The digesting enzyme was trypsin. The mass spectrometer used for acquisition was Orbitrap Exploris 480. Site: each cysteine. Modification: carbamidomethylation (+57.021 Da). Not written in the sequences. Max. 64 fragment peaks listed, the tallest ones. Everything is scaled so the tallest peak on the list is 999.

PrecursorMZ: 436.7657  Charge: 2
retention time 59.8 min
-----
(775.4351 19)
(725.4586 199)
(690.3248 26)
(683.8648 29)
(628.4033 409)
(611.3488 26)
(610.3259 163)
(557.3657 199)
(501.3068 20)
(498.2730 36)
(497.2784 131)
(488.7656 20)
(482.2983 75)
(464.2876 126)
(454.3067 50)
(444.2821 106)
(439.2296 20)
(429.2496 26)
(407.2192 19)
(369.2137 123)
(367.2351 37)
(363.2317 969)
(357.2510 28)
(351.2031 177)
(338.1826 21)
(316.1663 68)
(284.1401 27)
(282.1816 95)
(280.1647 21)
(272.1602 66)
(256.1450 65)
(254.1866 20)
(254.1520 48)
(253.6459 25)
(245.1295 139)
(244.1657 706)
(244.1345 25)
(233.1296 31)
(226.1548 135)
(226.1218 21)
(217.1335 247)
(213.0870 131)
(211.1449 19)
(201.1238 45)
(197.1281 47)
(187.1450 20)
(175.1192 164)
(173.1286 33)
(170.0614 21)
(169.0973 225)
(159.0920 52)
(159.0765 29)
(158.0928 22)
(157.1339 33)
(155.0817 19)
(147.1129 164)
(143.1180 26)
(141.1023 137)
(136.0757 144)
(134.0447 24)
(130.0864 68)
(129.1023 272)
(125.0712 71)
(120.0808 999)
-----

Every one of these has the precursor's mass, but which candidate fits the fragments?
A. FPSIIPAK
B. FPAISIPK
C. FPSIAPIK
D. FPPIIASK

Option B, FPAISIPK. b and y ions matched in the spectrum: 5 for A, 11 for B, 6 for C and 5 for D.

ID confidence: high, 99%
Ion assignments: 120.0808 imm(F); 363.2317 y7^2+; 244.1657 y2; 628.4033 y6; 129.1023 y1-18; 217.1335 a2; 169.0973 internal PA; 557.3657 y5; 725.4586 y7; 147.1129 y1; 245.1295 b2; 141.1023 internal PA-28; 226.1548 y2-18; 369.2137 internal PAIS; 444.2821 y4; 282.1816 internal PAI; 482.2983 internal PAISI; 316.1663 b3; 130.0864 y1-17; 272.1602 internal AIS; 254.1520 internal AIS-18; 201.1238 internal IS; 498.2730 b5-18; 173.1286 internal IS-28; 357.2510 y3; 429.2496 b4; 211.1449 internal IP